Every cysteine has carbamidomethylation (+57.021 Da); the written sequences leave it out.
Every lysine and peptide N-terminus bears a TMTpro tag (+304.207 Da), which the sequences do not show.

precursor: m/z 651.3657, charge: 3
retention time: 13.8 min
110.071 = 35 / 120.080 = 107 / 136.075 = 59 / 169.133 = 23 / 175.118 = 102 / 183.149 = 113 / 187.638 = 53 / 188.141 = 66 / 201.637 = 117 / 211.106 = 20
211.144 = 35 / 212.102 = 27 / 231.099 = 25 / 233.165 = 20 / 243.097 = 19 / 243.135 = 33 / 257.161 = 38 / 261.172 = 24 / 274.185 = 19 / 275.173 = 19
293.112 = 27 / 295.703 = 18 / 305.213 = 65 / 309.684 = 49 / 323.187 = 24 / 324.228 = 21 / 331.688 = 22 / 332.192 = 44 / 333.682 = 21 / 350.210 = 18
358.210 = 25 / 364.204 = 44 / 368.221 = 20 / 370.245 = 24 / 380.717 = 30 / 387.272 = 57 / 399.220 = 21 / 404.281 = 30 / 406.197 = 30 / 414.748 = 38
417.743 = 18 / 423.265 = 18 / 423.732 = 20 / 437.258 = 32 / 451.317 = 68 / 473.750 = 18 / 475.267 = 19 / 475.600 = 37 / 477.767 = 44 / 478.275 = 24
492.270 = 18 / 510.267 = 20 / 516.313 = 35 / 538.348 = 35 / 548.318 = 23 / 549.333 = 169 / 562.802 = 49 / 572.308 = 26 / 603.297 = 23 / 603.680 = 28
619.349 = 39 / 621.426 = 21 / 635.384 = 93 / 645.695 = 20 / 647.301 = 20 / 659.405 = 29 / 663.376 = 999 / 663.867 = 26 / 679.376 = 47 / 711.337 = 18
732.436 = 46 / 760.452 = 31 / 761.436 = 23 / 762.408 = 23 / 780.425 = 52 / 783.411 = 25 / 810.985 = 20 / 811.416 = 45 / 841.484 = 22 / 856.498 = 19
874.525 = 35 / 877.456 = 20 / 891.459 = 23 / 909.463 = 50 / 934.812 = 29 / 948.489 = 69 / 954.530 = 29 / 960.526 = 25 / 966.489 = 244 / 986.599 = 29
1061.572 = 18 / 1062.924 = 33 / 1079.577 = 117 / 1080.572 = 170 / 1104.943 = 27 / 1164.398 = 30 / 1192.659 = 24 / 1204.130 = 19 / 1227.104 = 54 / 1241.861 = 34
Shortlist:
#1 PFNPLLGETYELVR: high
Theoretical neutral mass: 1951.0740 Da | Intensity explained: 56% | Protein match: Oxysterol-binding protein-related protein 1 (OSBPL1A, Q9BXW6) | Position in protein: 624-637 | Organism: Homo sapiens
Marked peaks: Imm-F (120.080), Imm-Y (136.075), y1+ (175.118), internal PL-CO (183.149), internal PL (211.144), internal NP (212.102), internal ET (231.099), internal EL (243.135), y2-NH3+ (257.161), y2+ (274.185), internal YE (293.112), whole tag (305.213), internal PLL (324.228), y3-NH3+ (370.245), y3+ (387.272), internal YEL (406.197), y4+ (516.313), b2+ (549.333), a3+ (635.384), p-NH3+++ (645.695), b3+ (663.376), y5+ (679.376), y6-H2O+ (762.408), y6+ (780.425), b5-NH3+ (856.498), y7-H2O+ (891.459), y7+ (909.463), y8-H2O+ (948.489), y8+ (966.489), b6+ (986.599), y9-H2O+ (1061.572), y9+ (1079.577), y10+ (1192.659)

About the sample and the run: Taxonomy: Homo sapiens. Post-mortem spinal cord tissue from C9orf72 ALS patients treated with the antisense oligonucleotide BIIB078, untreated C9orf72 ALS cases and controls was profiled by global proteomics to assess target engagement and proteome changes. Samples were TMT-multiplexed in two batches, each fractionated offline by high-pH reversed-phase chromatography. Sample details: run type: fraction series; material: spinal cord tissue; extract: high-pH reversed-phase peptide fraction; fraction: 06. The protease used was trypsin. Instrument = Orbitrap Astral; fragmentation = HCD.